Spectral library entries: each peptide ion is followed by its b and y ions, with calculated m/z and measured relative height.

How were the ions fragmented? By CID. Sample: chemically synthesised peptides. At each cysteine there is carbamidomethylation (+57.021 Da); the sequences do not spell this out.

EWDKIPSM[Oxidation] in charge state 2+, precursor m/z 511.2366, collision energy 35
m/z 166.0532 I 9 (y1)
m/z 253.0853 I 4 (y2)
m/z 280.1292 I 1 (b4++)
m/z 316.1292 I 2 (b2)
m/z 350.1380 I 100 (y3)
m/z 428.7136 I 3 (b7++)
m/z 446.7153 I 1 (y7++)
m/z 463.2221 I 20 (y4)
m/z 559.2511 I 3 (b4)
m/z 591.3171 I 6 (y5)
m/z 672.3351 I 4 (b5)
m/z 706.3440 I 8 (y6)
m/z 856.4199 I 12 (b7)

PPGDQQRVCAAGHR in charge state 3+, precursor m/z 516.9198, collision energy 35
m/z 175.1190 I 4 (y1)
m/z 367.1612 I 12 (b4)
m/z 369.1993 I 2 (y3)
m/z 390.1934 I 2 (b7++)
m/z 440.2365 I 3 (y4)
m/z 463.7405 I 2 (y8++)
m/z 495.2198 I 3 (b5)
m/z 511.2736 I 7 (y5)
m/z 527.7698 I 2 (y9++)
m/z 591.7991 I 20 (y10++)
m/z 619.2908 I 1 (b12++)
m/z 649.3126 I 6 (y11++)
m/z 671.3042 I 3 (y6)
m/z 677.8233 I 31 (y12++)
m/z 687.8202 I 23 (b13++)
m/z 726.3497 I 100 (y13++)
m/z 770.3726 I 1 (y7)

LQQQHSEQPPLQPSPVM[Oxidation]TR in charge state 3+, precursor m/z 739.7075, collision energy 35
m/z 310.1653 I 1 (y5++)
m/z 402.2076 I 8 (y7++)
m/z 466.2369 I 1 (y8++)
m/z 490.2332 I 2 (b8++)
m/z 538.7596 I 2 (b9++)
m/z 587.2860 I 4 (b10++)
m/z 619.8317 I 79 (y11++)
m/z 635.3260 I 3 (b5)
m/z 643.8280 I 16 (b11++)
m/z 683.8610 I 1 (y12++)
m/z 706.3552 I 3 (y6)
m/z 707.8573 I 100 (b12++)
m/z 722.3580 I 3 (b6)
m/z 756.3837 I 1 (b13++)
m/z 799.8997 I 3 (b14++)
m/z 803.4080 I 69 (y7)
m/z 851.4006 I 2 (b7)
m/z 931.4666 I 6 (y8)
m/z 979.4592 I 43 (b8)
m/z 988.4863 I 1 (y17++)
m/z 1141.6034 I 3 (y10)
m/z 1286.6488 I 2 (b11)
m/z 1414.7074 I 4 (b12)

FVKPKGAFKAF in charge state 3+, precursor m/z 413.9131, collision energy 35
m/z 166.0863 I 10 (y1)
m/z 237.1234 I 6 (y2)
m/z 247.1441 I 12 (b2)
m/z 292.1656 I 2 (y5++)
m/z 300.6970 I 17 (b5++)
m/z 320.6763 I 5 (y6++)
m/z 329.2078 I 2 (b6++)
m/z 365.2183 I 11 (y3)
m/z 375.2391 I 2 (b3)
m/z 433.2502 I 17 (y8++)
m/z 497.2976 I 100 (y9++)
m/z 502.3080 I 9 (b9++)
m/z 512.2867 I 13 (y4)
m/z 537.8266 I 12 (b10++)
m/z 546.8318 I 45 (y10++)
m/z 583.3239 I 3 (y5)
m/z 600.3868 I 6 (b5)
m/z 640.3453 I 15 (y6)
m/z 768.4403 I 2 (y7)
m/z 865.4930 I 6 (y8)

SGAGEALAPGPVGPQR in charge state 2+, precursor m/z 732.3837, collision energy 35
m/z 400.2303 I 1 (y3)
m/z 402.1619 I 1 (b5)
m/z 457.2518 I 7 (y4)
m/z 473.1991 I 2 (b6)
m/z 586.2831 I 9 (b7)
m/z 624.8384 I 1 (y13++)
m/z 653.3729 I 2 (y6)
m/z 657.3203 I 41 (b8)
m/z 710.3944 I 2 (y7)
m/z 754.3730 I 1 (b9)
m/z 807.4471 I 100 (y8)
m/z 811.3945 I 1 (b10)
m/z 878.4843 I 29 (y9)
m/z 991.5684 I 7 (y10)
m/z 1007.5156 I 6 (b12)
m/z 1062.6055 I 4 (y11)
m/z 1064.5371 I 1 (b13)
m/z 1289.6484 I 1 (b15)